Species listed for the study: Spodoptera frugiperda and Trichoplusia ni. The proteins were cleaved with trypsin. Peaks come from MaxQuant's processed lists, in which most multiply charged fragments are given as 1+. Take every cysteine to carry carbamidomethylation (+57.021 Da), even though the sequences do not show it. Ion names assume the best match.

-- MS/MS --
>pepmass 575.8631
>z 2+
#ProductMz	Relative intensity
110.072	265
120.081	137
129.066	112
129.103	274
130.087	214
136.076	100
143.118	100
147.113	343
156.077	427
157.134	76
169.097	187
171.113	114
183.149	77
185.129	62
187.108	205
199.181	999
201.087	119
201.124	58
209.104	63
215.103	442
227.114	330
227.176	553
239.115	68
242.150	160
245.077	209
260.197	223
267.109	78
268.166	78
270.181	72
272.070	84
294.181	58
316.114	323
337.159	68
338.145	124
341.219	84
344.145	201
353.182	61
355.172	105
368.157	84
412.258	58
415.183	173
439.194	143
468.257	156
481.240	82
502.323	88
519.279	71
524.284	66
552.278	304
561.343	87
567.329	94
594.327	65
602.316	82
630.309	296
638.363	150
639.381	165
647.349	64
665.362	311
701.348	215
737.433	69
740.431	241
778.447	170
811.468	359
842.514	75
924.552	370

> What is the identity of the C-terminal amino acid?
Lysine [K].

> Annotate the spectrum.
y1 at 147.113; y2 at 260.197; y4 at 502.323; y5 at 639.381; y6 at 740.431; y7 at 811.468; y8 at 924.552; b2 at 227.176; b7 at 778.447; y1-H2O at 129.103; y1-NH3 at 130.087; a2 at 199.181; int THE at 368.157; int ATHE at 439.194; int THEL at 481.240; H immonium at 110.072

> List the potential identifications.
LLLATHELLK [99%]